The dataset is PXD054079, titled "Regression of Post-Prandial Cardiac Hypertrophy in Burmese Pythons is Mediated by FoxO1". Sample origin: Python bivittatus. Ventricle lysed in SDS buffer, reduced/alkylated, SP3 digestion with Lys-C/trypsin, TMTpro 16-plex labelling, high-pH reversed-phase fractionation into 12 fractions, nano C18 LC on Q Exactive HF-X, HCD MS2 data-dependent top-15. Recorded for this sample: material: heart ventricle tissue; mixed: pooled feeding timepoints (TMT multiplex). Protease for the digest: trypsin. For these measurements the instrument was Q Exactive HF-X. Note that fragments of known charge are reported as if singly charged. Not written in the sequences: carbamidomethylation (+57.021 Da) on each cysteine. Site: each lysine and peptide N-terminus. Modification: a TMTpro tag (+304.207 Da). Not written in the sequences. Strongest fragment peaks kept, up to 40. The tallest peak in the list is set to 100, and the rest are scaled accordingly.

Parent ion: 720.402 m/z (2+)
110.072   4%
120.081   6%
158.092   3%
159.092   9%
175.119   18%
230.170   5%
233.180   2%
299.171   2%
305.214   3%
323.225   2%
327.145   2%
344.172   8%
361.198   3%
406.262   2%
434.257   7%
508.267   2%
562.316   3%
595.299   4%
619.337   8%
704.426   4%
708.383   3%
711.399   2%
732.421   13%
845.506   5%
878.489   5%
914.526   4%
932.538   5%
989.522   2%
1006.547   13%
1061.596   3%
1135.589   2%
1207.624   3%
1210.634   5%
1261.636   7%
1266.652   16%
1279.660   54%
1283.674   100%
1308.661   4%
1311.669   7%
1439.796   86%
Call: EQGIISFWR
ID confidence: 80%
Alternatives: EQGILSFWR (confidence 15%)
Precursor neutral mass: 1438.789 Da
Interpreted peaks under the best match:
- imm F, 120.081
- y(1)-NH3, 158.092
- imm W, 159.092
- y(1), 175.119
- internal-QGI, 299.171
- intact tag, 305.214
- y(2)-NH3, 344.172
- y(2), 361.198
- a(1), 406.262
- b(1), 434.257
- y(3), 508.267
- b(2), 562.316
- y(4), 595.299
- b(3), 619.337
- a(4), 704.426
- y(5), 708.383
- parent-H2O(2+), 711.399
- b(4), 732.421
- b(5), 845.506
- y(7), 878.489
- b(6)-H2O, 914.526
- b(6), 932.538
- y(8)-NH3, 989.522
- y(8), 1006.547
- b(7)-H2O, 1061.596
- parent, 1439.796